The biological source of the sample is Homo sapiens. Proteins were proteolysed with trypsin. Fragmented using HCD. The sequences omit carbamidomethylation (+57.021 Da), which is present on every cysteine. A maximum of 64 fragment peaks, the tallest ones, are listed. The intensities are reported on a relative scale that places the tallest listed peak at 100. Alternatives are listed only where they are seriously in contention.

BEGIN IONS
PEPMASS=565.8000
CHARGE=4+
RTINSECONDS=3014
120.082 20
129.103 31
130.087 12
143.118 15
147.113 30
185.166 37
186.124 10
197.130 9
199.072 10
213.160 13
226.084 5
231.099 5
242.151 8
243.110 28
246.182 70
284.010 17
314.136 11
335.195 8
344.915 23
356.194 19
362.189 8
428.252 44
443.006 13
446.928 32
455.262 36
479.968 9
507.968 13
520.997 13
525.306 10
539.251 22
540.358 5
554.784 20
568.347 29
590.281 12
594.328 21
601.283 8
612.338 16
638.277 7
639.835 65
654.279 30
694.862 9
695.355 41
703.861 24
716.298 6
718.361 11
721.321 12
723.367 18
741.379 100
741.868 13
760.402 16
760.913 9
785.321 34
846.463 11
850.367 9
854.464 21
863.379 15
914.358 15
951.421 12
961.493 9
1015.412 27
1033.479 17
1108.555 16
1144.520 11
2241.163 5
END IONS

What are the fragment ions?
147.113 = y1 +K | 246.182 = y2 +V | 718.361 = y6 | 846.463 = y7 +K | 961.493 = y8 +D | 1108.555 = y9 +F | 554.784 = y9^2 | 639.835 = y11^2 +GI | 703.861 = y12^2 +Q | 760.402 = y13^2 +L | 186.124 = b2 +KG | 428.252 = b4 +EL | 525.306 = b5 +P | 612.338 = b6 +S | 741.379 = b7 +E | 854.464 = b8 +L | 129.103 = y1-H2O | 130.087 = y1-NH3 | 694.862 = y12-H2O^2 | 695.355 = y12-NH3^2 | 594.328 = b6-H2O | 723.367 = b7-H2O | 362.189 = b7-H2O^2 | 242.151 = LQ internal | 314.136 = PSE internal | 120.082 = Imm-F

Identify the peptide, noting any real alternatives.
{"KGELPSELQGIFDKEEVDVK": "99%"}

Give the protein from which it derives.
UBX domain-containing protein 2A (UBXN2A, P68543), residues 95 to 114.

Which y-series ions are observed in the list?
y1, y2, y6, y7, y8, y9, y11, y12 and y13.